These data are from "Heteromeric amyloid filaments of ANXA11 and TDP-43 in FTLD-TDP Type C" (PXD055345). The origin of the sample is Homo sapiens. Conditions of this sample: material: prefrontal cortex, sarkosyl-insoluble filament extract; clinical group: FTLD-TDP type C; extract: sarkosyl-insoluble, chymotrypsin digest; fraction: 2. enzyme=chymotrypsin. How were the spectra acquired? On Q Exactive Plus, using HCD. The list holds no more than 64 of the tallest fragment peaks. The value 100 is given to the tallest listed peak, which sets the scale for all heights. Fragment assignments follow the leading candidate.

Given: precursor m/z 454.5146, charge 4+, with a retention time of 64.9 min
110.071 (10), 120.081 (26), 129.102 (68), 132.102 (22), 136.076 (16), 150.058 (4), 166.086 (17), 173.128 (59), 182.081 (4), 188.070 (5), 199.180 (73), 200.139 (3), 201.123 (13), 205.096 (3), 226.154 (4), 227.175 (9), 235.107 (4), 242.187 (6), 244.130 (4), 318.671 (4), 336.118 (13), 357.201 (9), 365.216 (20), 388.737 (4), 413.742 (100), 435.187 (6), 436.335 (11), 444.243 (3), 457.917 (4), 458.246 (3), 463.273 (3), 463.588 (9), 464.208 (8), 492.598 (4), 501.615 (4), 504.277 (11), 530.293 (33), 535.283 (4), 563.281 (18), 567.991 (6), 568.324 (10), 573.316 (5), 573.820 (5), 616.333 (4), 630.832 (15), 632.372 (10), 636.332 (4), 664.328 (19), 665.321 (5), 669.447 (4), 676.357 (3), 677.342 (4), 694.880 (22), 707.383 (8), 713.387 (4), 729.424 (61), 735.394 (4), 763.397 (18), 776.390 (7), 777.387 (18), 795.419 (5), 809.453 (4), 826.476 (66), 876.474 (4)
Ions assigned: 132.102 [y(1)] | 504.277 [y(4)] | 632.372 [y(5)] | 729.424 [y(6)] | 365.216 [y(6)++] | 826.476 [y(7)] | 413.742 [y(7)++] | 463.273 [y(8)++] | 573.316 [y(10)++] | 630.832 [y(11)++] | 694.880 [y(12)++] | 463.588 [y(12)+++] | 530.293 [y(14)+++] | 567.991 [y(15)+++] | 227.175 [b(2)] | 244.130 [y(4)-NH3++] | 809.453 [y(7)-NH3] | 199.180 [a(2)] | 173.128 [int(IS-CO)] | 201.123 [int(IS)] | 226.154 [int(PK)] | 242.187 [int(LK)] | 336.118 [int(DGY)] | 435.187 [int(DGYV)] | 444.243 [int(SLKD)] | 136.076 [Imm-Y] | 568.324 [y(15)+++ M+1] | 573.820 [y(10)++ M+1]
Best candidate: LISLKDGYVPPKSREL (99%)
Elemental formula: C83H139N21O24; Monoisotopic mass: 1814.0302 Da; Precursor error: -0.5 ppm; Share of listed intensity explained: 65%; Backbone bonds with an ion: 11 of 15; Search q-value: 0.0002; Observed mass: 1814.029 Da; Residues the ladder does not order: S3-L4, G7-Y8, S13-E15